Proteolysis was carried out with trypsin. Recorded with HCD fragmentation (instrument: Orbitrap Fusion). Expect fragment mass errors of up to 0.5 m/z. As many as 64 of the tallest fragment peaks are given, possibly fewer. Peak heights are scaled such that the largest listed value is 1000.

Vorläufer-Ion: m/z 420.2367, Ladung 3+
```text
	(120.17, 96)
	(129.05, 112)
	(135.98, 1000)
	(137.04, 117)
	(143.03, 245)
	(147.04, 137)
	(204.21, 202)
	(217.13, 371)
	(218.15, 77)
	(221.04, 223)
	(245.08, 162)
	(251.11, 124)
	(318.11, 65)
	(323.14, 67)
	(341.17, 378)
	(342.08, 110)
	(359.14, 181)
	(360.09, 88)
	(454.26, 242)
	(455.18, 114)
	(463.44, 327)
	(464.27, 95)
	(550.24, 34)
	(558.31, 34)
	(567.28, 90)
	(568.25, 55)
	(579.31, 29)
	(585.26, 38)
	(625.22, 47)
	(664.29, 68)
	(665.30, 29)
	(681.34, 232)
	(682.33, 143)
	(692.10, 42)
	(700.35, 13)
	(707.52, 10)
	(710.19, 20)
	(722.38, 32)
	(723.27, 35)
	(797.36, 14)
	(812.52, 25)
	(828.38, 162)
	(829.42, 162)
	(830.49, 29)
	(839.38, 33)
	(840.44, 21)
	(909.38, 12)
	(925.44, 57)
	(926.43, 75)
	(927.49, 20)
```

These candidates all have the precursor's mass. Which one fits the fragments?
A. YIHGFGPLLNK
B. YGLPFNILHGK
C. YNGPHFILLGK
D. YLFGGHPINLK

Option B, YGLPFNILHGK. The matched b and y ions number 1 for A, 11 for B, 4 for C and 1 for D.

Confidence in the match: 0.99
Identified fragments: {"120.17": "Imm-F", "129.05": "y_1-H2O", "135.98": "Imm-Y", "147.04": "y_1", "204.21": "y_2", "221.04": "b_2", "323.14": "y_3-H2O", "341.17": "y_3", "454.26": "y_4", "463.44": "y_8^2+", "567.28": "y_5", "681.34": "y_6", "828.38": "y_7", "925.44": "y_8"}